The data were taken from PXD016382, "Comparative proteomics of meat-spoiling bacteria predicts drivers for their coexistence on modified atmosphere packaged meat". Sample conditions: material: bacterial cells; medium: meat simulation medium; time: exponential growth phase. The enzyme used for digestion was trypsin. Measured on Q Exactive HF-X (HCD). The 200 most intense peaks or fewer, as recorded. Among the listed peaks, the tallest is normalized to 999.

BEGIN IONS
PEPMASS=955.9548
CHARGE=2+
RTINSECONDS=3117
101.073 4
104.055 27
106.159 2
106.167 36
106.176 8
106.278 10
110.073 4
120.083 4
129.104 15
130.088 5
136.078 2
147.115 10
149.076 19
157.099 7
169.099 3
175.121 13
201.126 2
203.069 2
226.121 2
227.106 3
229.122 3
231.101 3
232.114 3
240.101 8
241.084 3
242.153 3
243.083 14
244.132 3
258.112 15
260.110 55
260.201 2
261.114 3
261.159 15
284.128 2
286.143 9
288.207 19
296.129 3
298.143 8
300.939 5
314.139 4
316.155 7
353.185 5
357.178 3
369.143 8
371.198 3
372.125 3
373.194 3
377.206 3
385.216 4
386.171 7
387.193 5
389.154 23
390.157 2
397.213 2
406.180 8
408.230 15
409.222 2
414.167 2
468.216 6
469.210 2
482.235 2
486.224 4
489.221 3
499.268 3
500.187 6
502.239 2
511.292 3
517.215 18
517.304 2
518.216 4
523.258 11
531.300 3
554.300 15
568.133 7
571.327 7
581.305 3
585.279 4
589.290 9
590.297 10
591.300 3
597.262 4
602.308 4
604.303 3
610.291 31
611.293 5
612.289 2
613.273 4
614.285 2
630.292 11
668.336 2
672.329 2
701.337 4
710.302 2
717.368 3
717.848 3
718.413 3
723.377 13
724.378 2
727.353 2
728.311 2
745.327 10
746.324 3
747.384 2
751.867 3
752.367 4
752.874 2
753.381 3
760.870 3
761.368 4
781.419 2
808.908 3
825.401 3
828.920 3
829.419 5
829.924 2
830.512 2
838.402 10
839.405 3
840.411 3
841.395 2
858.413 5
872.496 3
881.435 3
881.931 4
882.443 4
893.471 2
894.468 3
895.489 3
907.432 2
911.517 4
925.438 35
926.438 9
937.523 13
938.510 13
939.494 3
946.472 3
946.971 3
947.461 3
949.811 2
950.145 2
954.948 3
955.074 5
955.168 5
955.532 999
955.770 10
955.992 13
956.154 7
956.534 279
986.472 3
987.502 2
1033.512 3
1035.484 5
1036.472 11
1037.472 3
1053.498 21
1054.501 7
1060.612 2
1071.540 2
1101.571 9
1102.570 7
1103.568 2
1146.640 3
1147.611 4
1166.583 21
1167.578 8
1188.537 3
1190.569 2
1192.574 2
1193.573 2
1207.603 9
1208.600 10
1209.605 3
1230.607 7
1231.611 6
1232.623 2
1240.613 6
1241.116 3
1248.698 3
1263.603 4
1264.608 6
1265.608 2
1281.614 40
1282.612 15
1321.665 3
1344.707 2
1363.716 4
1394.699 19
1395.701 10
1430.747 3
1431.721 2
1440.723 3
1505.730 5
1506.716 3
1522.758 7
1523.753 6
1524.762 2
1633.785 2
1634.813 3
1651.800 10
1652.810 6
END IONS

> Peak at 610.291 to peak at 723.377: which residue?
The match is leucine or isoleucine (L/I): gap 113.086, residue mass 113.084.

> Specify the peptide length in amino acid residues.
It has 16 residues.

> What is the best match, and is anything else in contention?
{"MQEQLDLQSDISDFNK": "99%"}

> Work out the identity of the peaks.
260.110 b2
1281.614 y11
925.438 y8
610.291 y5
104.055 Imm-M
389.154 b3
1166.583 y10
1053.498 y9
1394.699 y12
517.215 b4
258.112 internal QE
129.104 y1-18
408.230 y3
261.159 y2
1282.612 y11+i
243.083 b2-17
723.377 y6
1036.472 y9-17
523.258 y4
838.402 y7
1651.800 y14
147.115 y1
1395.701 y12+i
745.327 b6
926.438 y8+i
240.101 internal QE-18
298.143 internal SDI-18
1167.578 y10+i
386.171 internal QEQ
1522.758 y13
316.155 internal SDI
1054.501 y9+i
1652.810 y14+i
1523.753 y13+i
1264.608 y11-18+i
500.187 b4-17
1505.730 y13-17
1035.484 y9-18
858.413 b7
611.293 y5+i
353.185 internal EQL-18
130.088 y1-17
881.931 y15-18^2+i
1263.603 y11-18
486.224 internal EQLD
120.083 Imm-F
101.073 Imm-Q
613.273 b5-17
518.216 b4+i
881.435 y15-18^2
244.132 y2-17
1037.472 y9-17+i
372.125 b3-17
261.114 b2+i
489.221 a4
242.153 internal QL
371.198 internal EQL
229.122 internal LD
840.411 y7+2i
839.405 y7+i
986.472 b8
232.114 a2
1188.537 b10
1633.785 y14-18
1524.762 y13+2i
390.157 b3+i
724.378 y6+i
841.395 b7-17
203.069 internal SD
907.432 y8-18
201.126 internal IS
1265.608 y11-18+2i
612.289 b5-18
Further peaks fit a co-eluting peptide: GVEVWLDRDHPESIEGGDELVLNER [z=3] - b2 157.099, y1 175.121, b3 286.143, y7 872.496, y10 1101.571, b10 1207.603, y11 1230.607